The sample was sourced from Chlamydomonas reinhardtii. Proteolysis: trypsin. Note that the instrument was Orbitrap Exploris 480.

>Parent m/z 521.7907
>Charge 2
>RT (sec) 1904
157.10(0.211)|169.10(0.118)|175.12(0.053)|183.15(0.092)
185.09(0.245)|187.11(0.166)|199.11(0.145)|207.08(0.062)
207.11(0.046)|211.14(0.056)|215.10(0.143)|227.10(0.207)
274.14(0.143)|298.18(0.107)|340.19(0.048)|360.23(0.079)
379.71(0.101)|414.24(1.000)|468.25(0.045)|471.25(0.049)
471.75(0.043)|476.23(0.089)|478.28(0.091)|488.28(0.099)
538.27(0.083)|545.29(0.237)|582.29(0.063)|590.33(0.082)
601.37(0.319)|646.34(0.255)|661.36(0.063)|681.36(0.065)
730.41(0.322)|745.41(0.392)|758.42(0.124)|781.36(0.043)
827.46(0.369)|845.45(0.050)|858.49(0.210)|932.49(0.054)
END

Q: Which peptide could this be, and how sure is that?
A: SPIVTPETAK (high, 99%)

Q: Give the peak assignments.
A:
- 545.29: y5
- 646.34: y6
- 745.41: y7
- 858.49: y8
- 478.28: y9(2+)
- 185.09: b2
- 298.18: b3
- 157.10: a2

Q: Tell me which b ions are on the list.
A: b2 and b3.

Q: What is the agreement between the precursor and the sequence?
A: Referenced to the computed m/z of 521.7926, the error is -3.6 ppm.